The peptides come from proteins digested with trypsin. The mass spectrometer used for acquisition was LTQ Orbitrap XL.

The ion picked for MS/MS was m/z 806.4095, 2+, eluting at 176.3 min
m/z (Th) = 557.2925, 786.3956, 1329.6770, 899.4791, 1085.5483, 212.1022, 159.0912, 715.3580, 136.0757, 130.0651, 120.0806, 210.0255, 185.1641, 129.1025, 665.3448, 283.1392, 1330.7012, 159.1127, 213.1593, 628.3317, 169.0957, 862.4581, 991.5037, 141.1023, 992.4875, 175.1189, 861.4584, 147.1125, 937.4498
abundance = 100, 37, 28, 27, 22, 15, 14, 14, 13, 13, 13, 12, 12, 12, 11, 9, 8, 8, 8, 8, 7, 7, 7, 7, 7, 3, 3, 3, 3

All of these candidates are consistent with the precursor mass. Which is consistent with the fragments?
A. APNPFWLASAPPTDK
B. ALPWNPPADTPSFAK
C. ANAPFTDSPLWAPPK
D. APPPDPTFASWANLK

Pick A, APNPFWLASAPPTDK.

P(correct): 99%
Fragment ions: 120.08 is imm F, 129.10 is y1-H2O+, 141.10 is a2+, 147.11 is y1+, 159.09 is imm W, 169.10 is b2+, 212.10 is PN internal, 283.14 is b3+, 557.29 is y5+, 628.33 is y6+, 665.34 is y12++, 715.36 is y7+, 786.40 is y8+, 899.48 is y9+, 1085.55 is y10+, 1329.68 is y12+